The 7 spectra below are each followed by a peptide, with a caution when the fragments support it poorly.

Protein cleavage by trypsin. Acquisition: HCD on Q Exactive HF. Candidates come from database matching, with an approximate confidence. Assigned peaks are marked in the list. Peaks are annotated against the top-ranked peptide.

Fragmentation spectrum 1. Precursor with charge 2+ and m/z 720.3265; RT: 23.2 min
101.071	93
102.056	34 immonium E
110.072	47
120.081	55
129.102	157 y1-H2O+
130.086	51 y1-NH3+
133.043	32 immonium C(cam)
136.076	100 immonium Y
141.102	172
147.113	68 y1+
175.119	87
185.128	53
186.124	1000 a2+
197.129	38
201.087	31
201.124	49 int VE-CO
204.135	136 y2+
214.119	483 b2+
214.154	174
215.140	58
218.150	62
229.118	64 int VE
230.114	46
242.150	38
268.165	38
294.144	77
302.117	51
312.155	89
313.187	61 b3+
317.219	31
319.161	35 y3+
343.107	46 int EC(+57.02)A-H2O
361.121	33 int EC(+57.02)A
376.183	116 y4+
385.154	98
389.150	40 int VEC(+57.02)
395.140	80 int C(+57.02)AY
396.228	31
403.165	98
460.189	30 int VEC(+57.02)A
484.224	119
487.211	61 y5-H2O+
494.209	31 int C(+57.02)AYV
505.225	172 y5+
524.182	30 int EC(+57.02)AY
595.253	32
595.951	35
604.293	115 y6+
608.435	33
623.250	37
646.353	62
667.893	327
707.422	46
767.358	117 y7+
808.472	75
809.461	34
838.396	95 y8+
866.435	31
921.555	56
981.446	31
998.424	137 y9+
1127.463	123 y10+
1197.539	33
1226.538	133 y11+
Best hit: (+57.02)-GVVEC(+57.02)AYVEGDGK (prob. 0.70) or something unlisted (prob. 0.30)
Observed mass: 1438.638 Da

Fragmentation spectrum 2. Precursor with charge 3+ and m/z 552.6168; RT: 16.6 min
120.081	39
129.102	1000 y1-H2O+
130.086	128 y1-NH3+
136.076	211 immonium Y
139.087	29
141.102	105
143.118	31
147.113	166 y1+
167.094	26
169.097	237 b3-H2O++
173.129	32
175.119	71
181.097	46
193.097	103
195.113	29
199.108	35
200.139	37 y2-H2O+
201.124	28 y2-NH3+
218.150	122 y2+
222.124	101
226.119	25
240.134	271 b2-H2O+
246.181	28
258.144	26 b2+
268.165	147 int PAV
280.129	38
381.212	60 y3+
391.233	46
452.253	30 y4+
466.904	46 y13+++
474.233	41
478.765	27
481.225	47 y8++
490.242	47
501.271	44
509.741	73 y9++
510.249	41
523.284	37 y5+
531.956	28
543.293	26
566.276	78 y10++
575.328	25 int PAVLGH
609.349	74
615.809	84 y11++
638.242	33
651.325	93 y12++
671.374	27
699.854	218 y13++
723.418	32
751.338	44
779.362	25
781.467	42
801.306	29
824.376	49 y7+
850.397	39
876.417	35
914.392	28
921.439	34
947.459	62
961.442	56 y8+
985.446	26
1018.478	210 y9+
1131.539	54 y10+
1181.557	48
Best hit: EKPAVLGHD(+57.02)EAAYAK (prob. 0.40) or EKPAVLGHDE(+57.02)AAYAK (prob. 0.30) or something unlisted (prob. 0.30)
Localization is not certain.
Observed mass: 1654.829 Da

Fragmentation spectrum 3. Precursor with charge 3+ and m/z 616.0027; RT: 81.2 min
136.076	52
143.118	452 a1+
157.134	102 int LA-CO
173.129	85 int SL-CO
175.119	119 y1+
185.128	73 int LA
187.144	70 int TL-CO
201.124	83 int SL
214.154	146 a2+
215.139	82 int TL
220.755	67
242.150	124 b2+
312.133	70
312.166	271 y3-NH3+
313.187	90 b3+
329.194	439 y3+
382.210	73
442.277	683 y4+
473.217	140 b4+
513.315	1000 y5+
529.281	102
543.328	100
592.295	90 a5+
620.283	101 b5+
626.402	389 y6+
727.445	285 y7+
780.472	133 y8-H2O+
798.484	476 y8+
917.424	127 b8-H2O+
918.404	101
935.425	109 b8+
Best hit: (+57.02)-LAAC(+57.02)FLDSLATLALPGR (prob. 0.70) or something unlisted (prob. 0.30)
Observed mass: 1844.986 Da

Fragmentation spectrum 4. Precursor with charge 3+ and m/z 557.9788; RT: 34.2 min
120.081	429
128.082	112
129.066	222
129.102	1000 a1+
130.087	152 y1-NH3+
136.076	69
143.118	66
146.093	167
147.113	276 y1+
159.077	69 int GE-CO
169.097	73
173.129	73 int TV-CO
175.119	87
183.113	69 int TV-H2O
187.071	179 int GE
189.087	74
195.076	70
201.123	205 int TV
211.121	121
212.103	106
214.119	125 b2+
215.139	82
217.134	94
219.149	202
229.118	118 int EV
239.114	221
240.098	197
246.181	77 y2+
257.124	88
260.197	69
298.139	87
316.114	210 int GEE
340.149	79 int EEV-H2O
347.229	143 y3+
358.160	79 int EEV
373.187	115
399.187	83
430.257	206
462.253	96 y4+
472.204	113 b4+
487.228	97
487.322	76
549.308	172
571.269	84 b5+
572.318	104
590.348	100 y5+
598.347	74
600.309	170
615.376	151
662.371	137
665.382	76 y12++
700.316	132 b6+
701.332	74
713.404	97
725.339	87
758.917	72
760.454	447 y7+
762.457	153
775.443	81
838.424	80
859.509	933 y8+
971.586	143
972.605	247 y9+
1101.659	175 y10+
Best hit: (+57.02)-VGEEVEIVGIKDTVK (prob. 0.70) or something unlisted (prob. 0.30)
Observed mass: 1670.915 Da

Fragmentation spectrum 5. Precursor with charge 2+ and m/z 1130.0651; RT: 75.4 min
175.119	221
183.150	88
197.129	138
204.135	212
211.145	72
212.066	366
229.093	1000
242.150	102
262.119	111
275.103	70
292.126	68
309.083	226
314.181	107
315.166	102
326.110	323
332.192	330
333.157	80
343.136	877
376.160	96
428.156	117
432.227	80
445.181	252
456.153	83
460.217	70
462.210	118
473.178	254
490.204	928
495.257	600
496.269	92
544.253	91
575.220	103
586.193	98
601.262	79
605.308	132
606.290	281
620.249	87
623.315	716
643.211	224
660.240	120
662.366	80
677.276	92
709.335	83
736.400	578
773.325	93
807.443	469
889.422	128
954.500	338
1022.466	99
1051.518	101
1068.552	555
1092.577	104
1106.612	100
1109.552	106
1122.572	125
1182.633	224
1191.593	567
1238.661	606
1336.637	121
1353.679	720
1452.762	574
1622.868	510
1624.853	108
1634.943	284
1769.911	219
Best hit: unassigned
Observed mass: 2258.116 Da

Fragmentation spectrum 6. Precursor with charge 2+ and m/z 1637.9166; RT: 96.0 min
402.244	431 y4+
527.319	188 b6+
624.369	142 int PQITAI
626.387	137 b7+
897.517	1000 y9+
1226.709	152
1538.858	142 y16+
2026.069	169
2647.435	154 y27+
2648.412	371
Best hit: IVTGVGVPQITAIADAVEALEGTGIPVIADGGIR picked at isotope +2 (prob. 0.60) or something unlisted (prob. 0.40)
Observed mass: 3273.819 Da (M+2 peak)

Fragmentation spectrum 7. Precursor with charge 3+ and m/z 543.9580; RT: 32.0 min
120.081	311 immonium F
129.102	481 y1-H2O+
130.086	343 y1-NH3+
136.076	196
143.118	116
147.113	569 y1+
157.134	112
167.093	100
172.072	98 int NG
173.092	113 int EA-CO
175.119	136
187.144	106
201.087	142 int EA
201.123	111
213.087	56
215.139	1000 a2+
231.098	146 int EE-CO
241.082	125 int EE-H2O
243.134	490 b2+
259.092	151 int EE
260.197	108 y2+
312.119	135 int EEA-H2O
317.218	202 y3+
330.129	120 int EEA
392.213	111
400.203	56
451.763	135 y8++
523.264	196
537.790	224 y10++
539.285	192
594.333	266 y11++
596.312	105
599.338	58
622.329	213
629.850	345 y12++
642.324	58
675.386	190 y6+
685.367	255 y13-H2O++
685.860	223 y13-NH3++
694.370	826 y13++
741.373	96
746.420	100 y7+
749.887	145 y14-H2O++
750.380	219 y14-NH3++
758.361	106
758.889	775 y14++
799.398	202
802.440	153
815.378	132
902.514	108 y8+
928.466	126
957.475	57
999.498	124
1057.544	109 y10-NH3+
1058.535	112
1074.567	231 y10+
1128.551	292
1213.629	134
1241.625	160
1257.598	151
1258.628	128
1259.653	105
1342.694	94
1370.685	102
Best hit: IEEALGS(+27.99)RAPFNGLK (prob. 0.90)
PTMs: formylation on S7 | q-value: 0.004 | Observed mass: 1628.852 Da | Order taken from the database: G6-S7, P10-N12